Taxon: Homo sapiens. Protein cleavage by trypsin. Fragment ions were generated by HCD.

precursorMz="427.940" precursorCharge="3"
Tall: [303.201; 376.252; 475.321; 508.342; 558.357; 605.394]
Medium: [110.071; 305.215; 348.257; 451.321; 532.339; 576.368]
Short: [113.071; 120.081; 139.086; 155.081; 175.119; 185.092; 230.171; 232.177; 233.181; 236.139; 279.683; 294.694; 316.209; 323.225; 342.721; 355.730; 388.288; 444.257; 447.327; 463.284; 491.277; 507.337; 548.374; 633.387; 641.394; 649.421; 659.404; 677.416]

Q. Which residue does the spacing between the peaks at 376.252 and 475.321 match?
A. Here the gap is 99.069, a match for valine (V) with its residue mass of 99.068.

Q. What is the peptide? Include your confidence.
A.
  (tmtpro)-AVTTPGK(tmtpro) - very strong

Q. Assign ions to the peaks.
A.
155.081  PG internal
303.201  y3 2+
305.215  cleaved tag
348.257  a1
376.252  b1
447.327  a2
451.321  y1
475.321  b2
508.342  y2
548.374  a3
558.357  b3-H2O
576.368  b3
605.394  y3
649.421  a4
659.404  b4-H2O
677.416  b4

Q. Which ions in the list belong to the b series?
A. b1, b2, b3 and b4.